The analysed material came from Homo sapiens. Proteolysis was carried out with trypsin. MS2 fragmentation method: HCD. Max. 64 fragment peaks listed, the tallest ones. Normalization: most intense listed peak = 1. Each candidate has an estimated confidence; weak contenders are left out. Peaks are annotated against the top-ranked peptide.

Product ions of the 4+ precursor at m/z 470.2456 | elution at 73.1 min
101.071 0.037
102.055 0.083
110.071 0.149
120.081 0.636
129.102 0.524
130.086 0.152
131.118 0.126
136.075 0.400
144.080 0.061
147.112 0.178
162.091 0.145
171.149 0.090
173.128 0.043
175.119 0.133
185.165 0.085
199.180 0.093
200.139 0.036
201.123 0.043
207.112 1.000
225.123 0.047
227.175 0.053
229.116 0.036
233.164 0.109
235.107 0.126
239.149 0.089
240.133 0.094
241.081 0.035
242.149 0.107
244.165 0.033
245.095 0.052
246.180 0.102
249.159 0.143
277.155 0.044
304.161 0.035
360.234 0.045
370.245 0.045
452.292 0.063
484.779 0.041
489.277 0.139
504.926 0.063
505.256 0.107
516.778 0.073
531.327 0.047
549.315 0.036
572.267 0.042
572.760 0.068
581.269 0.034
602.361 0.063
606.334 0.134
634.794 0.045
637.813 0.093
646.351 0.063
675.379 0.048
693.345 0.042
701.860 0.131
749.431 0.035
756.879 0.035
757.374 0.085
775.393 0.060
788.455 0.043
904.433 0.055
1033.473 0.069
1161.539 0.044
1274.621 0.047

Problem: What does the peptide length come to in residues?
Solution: Number of residues: 15.

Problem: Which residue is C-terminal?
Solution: Lysine (K).

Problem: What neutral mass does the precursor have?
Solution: First m/z − 1.00728, then × 4: 1876.953 Da.

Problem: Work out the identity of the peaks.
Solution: 147.112 (y1 +K), 246.180 (y2 +V), 531.327 (y4 +RE), 646.351 (y5 +D), 775.393 (y6 +E), 904.433 (y7 +E), 1033.473 (y8 +E), 1161.539 (y9 +Q), 581.269 (y9(2+)), 1274.621 (y10 +L), 637.813 (y10(2+)), 701.860 (y11(2+) +K), 235.107 (b2 +SF), 129.102 (y1-H2O), 130.086 (y1-NH3), 572.267 (y9-H2O(2+)), 572.760 (y9-NH3(2+)), 693.345 (y11-NH3(2+)), 756.879 (y12-H2O(2+)), 207.112 (a2), 201.123 (internal-EV-CO), 229.116 (internal-EV), 242.149 (internal-IQ), 370.245 (internal-IQK), 101.071 (immonium Q), 102.055 (immonium E), 120.081 (immonium F)

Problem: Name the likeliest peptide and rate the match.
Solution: SFIQKLQEEEDREVK
Posterior probability: 0.99
Close rivals: none close

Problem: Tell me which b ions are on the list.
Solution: b2.

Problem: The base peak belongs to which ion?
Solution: m/z 207.112 = a2; the first 2 residues (SF), charge 1+, minus CO.

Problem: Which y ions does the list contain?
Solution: y1, y2, y4, y5, y6, y7, y8, y9, y10 and y11.